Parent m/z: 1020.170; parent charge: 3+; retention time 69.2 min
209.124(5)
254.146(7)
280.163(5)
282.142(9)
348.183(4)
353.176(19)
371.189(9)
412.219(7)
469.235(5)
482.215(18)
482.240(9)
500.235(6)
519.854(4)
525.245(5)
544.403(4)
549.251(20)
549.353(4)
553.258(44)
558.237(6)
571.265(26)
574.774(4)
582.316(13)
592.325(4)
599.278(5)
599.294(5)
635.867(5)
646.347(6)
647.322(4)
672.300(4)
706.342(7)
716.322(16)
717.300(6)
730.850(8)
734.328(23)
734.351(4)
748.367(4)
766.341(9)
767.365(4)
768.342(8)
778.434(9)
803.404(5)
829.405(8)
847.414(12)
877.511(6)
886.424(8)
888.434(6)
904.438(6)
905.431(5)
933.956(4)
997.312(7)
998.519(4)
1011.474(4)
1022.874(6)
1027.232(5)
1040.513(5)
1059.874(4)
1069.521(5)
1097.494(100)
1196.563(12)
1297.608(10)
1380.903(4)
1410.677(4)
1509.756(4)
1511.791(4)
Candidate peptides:
1. (cam)-EIAEAYLGYPVTNAVITVPAYFNDSQR - 35%
2. other - 65%
Fragment assignments: 766.34: y6, 1097.49: y9, 549.25: y9 2+, 1196.56: y10, 1297.61: y11, 1410.68: y12, 1509.76: y13, 371.19: b3, 500.24: b4, 571.27: b5, 734.33: b6, 847.41: b7, 904.44: b8, 1069.52: y19-NH3 2+, 282.14: b2-H2O, 353.18: b3-H2O, 482.22: b4-H2O, 553.26: b5-H2O, 716.32: b6-H2O, 829.41: b7-H2O, 886.42: b8-H2O, 412.22: int. PVTN, 582.32: int. PVTNAV

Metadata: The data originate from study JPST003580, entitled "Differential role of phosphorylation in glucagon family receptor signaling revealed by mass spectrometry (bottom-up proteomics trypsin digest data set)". Derived from Homo sapiens. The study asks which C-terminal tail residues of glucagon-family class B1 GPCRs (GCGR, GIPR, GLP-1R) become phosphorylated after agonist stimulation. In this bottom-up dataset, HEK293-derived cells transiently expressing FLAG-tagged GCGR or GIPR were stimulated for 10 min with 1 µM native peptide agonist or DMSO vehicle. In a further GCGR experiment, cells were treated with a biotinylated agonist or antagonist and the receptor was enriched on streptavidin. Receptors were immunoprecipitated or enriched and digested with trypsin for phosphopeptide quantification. Sample conditions: strain: FreeStyle 293-F; material: cells; treatment: vehicle (DMSO); time: 10 min. Digestion enzyme: trypsin.